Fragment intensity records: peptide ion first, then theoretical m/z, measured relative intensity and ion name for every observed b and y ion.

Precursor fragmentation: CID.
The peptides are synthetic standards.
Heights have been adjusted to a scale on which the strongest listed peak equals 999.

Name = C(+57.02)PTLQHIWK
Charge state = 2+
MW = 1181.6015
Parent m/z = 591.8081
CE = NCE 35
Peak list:
258.091 <34>[b2] 333.192 <90>[y2] 356.200 <22>[y5^2] 359.138 <22>[b3] 369.174 <11>[b6^2] 412.742 <22>[y6^2]
425.716 <22>[b7^2] 446.276 <45>[y3] 463.266 <112>[y7^2] 472.222 <34>[b4] 511.793 <56>[y8^2] 518.755 <34>[b8^2]
583.335 <999>[y4] 711.394 <79>[y5] 737.340 <34>[b6] 824.478 <45>[y6] 850.424 <79>[b7] 925.525 <45>[y7]
1036.503 <123>[b8]
//

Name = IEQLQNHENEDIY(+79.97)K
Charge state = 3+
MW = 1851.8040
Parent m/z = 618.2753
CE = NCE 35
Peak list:
243.134 <380>[b2] 252.117 <10>[y3^2] 371.193 <200>[b3] 374.152 <70>[y5^2] 390.142 <190>[y2] 431.173 <20>[y6^2]
432.222 <130>[b7^2] 484.277 <140>[b4] 495.694 <60>[y7^2] 496.743 <100>[b8^2] 503.227 <240>[y3] 553.765 <110>[b9^2]
564.224 <200>[y8^2] 612.335 <60>[b5] 621.245 <20>[y9^2] 675.800 <180>[b11^2] 685.275 <120>[y10^2] 726.378 <40>[b6]
732.342 <40>[b12^2] 741.817 <999>[y11^2] 747.296 <100>[y5] 805.846 <639>[y12^2] 853.857 <90>[b13^2] 861.339 <819>[y6]
863.437 <120>[b7] 870.367 <559>[y13^2] 990.382 <110>[y7] 992.480 <40>[b8] 1106.522 <30>[b9] 1127.441 <10>[y8]
//

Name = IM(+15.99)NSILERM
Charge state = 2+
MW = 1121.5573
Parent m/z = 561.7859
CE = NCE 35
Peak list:
261.127 <341>[b2] 306.159 <219>[y2] 331.189 <24>[y5^2] 374.705 <24>[y6^2] 375.170 <195>[b3] 435.202 <268>[y3]
462.202 <171>[b4] 487.260 <402>[b8^2] 505.244 <268>[y8^2] 548.286 <658>[y4] 575.286 <73>[b5] 661.370 <280>[y5]
688.370 <49>[b6] 748.402 <207>[y6] 817.412 <37>[b7] 862.445 <999>[y7] 973.514 <24>[b8] 1009.481 <73>[y8]
//

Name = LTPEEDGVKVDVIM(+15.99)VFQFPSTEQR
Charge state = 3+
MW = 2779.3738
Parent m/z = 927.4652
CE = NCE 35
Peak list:
303.178 <20>[y2] 432.220 <20>[y3] 533.268 <30>[y4] 570.277 <30>[b5] 619.812 <10>[y10^2] 620.300 <60>[y5]
641.830 <20>[b12^2] 685.304 <10>[b6] 693.330 <60>[y11^2] 698.372 <20>[b13^2] 717.353 <999>[y6] 742.325 <10>[b7]
749.872 <40>[y12^2] 771.890 <50>[b14^2] 799.406 <40>[y13^2] 821.424 <150>[b15^2] 841.394 <100>[b8] 856.919 <230>[y14^2]
864.421 <529>[y7] 894.958 <120>[b16^2] 906.453 <150>[y15^2] 958.987 <240>[b17^2] 969.489 <40>[b9] 970.501 <70>[y16^2]
992.480 <350>[y8] 1020.035 <40>[y17^2] 1032.521 <569>[b18^2] 1048.546 <110>[y18^2] 1068.557 <50>[b10] 1081.048 <10>[b19^2]
1106.059 <30>[y19^2] 1124.564 <20>[b20^2] 1139.548 <180>[y9] 1170.581 <40>[y20^2] 1175.088 <30>[b21^2] 1183.584 <40>[b11]
1235.102 <10>[y21^2] 1238.616 <60>[y10] 1239.609 <90>[b22^2] 1282.652 <50>[b12] 1283.628 <220>[y22^2] 1303.638 <30>[b23^2]
1385.652 <40>[y11] 1395.737 <60>[b13] 1542.772 <20>[b14] 1641.840 <20>[b15] 1788.909 <10>[b16]
//

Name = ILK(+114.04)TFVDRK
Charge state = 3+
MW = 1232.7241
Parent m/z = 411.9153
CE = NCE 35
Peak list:
152.111 <30>[y2^2] 227.175 <80>[b2] 259.158 <30>[y4^2] 303.214 <80>[y2] 332.692 <30>[y5^2] 383.216 <60>[y6^2]
418.241 <80>[y3] 466.266 <30>[b7^2] 469.313 <20>[b3] 504.285 <999>[y7^2] 517.309 <100>[y4] 544.317 <10>[b8^2]
560.827 <869>[y8^2] 664.378 <20>[y5] 717.429 <20>[b5] 765.425 <10>[y6] 931.525 <10>[b7]
//

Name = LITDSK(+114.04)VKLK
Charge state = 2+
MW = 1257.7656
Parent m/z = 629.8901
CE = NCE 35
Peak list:
227.175 <80>[b2] 260.197 <100>[y2] 328.223 <30>[b3] 386.714 <10>[b6^2] 388.292 <70>[y3] 408.769 <90>[y6^2]
443.250 <70>[b4] 466.282 <50>[y7^2] 487.360 <130>[y4] 500.295 <40>[b8^2] 516.806 <999>[y8^2] 530.282 <30>[b5]
556.837 <40>[b9^2] 573.348 <260>[y9^2] 729.498 <110>[y5] 772.420 <60>[b6] 816.530 <230>[y6] 871.488 <140>[b7]
931.557 <190>[y7] 999.583 <80>[b8] 1032.605 <509>[y8] 1112.667 <160>[b9] 1145.689 <10>[y9]
//

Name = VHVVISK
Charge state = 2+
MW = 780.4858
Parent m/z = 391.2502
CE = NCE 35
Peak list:
147.113 <30>[y1] 234.145 <60>[y2] 237.135 <659>[b2] 336.203 <170>[b3] 341.716 <929>[y6^2] 347.229 <60>[y3]
435.271 <40>[b4] 446.297 <180>[y4] 545.366 <999>[y5] 548.355 <60>[b5] 635.388 <40>[b6] 682.425 <30>[y6]
//

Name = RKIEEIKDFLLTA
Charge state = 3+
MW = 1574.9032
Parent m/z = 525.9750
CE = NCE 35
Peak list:
191.103 <70>[y2] 385.232 <10>[b6^2] 449.279 <30>[b7^2] 506.793 <90>[b8^2] 580.327 <30>[b9^2] 636.869 <170>[b10^2]
656.373 <50>[b5] 679.366 <20>[y6] 693.411 <999>[b11^2] 743.935 <130>[b12^2] 769.457 <30>[b6]
//